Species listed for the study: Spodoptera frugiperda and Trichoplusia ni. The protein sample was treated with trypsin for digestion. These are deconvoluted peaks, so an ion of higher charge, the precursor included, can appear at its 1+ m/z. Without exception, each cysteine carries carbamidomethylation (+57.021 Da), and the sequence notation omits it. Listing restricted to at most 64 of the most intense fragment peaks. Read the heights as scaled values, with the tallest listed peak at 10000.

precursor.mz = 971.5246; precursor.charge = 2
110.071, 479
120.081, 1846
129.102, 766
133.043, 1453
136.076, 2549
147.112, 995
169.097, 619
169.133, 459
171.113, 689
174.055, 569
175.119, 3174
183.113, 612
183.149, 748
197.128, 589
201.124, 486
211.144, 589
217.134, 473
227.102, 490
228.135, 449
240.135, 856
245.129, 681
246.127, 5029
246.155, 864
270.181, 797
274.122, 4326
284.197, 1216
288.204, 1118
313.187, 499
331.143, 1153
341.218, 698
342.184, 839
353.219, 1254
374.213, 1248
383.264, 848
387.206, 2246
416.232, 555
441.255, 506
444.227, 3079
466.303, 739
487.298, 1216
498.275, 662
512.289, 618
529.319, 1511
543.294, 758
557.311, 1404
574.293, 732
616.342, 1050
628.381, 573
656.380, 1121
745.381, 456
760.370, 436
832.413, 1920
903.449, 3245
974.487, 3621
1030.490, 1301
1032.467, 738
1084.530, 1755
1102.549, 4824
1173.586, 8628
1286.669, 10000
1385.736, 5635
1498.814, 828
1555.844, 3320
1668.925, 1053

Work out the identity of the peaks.
ion	m/z
y1 +R	175.119
y2 +A	246.155
y4 +GA	374.213
y5 +L	487.298
y6 +E	616.342
y7 +E	745.381
y8 +S	832.413
y9 +A	903.449
y10 +A	974.487
y11 +Q	1102.549
y12 +A	1173.586
y13 +L	1286.669
y14 +V	1385.736
y15 +L	1498.814
y16 +G	1555.844
y17 +L	1668.925
b2 +CL	274.122
b3 +L	387.206
b4 +G	444.227
b5 +L	557.311
b6 +V	656.380
y11-H2O	1084.530
a1	133.043
a2	246.127
a4	416.232
a5	529.319
a6	628.381
internal LG	171.113
internal GLV	270.181
internal LLG	284.197
internal LAQ	313.187
internal LGLV	383.264

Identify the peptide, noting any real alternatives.
CLLGLVLAQAASEELGAAR
Confidence: 99%

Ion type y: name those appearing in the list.
y1, y2, y4, y5, y6, y7, y8, y9, y10, y11, y12, y13, y14, y15, y16 and y17.

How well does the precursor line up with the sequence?
The m/z should be 971.5249 in theory, so the error is -0.4 ppm.

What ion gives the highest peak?
m/z 1286.669 is labelled y13, which refers to the last 13 residues (LAQAASEELGAAR), charge 1+.